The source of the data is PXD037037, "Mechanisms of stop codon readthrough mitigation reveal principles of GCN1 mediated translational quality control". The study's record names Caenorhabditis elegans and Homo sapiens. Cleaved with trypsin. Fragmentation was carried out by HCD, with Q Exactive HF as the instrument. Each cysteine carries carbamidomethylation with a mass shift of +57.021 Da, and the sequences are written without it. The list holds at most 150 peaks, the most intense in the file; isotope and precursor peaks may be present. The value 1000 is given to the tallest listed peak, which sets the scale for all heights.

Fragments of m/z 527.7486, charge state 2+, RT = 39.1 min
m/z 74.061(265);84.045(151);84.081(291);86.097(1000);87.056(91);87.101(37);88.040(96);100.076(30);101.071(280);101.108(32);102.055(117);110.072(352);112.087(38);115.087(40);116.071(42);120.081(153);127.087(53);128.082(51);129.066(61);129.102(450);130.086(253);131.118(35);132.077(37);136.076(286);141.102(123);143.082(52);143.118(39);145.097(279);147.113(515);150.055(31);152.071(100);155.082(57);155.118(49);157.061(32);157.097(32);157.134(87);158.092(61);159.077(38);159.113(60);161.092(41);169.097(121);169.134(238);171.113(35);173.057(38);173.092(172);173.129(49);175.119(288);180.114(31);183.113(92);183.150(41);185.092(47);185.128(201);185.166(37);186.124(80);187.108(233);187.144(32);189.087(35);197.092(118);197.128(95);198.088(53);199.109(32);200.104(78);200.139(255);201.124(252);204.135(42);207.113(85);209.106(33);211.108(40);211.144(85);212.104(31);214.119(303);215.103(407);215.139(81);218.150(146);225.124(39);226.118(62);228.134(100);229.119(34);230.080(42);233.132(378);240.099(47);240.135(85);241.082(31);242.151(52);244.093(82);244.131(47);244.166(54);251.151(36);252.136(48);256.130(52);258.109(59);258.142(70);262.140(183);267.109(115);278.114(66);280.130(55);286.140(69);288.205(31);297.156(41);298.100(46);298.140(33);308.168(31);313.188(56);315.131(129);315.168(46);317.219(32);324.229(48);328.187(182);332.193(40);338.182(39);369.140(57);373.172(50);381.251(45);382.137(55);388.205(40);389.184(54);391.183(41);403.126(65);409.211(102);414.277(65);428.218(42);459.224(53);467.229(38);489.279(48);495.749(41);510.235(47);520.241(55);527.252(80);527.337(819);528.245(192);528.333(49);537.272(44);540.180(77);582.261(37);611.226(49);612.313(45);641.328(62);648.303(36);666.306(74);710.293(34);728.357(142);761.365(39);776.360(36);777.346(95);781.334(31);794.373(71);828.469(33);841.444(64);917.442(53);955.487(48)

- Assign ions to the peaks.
  m/z 147.11: y1+
m/z 262.14: y2+
m/z 409.21: y3+
m/z 537.27: y4+
m/z 666.31: y5+
m/z 794.37: y6+
m/z 389.18: b3+
m/z 129.10: y1-H2O+
m/z 130.09: y1-NH3+
m/z 244.13: y2-H2O+
m/z 520.24: y4-NH3+
m/z 648.30: y5-H2O+
m/z 776.36: y6-H2O+
m/z 777.35: y6-NH3+
m/z 197.13: b2-CH4SO+
m/z 233.13: a2+
m/z 495.75: prec-CH4SO++
m/z 84.05: immonium E-H2O
m/z 84.08: immonium K-NH3
m/z 86.10: immonium L/I
m/z 88.04: immonium D
m/z 101.07: immonium Q
m/z 101.11: immonium K
m/z 102.06: immonium E
m/z 120.08: immonium F
m/z 87.10: immonium L/I 13C

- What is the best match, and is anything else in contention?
  M[+15.9949]LQEQFDK (99%)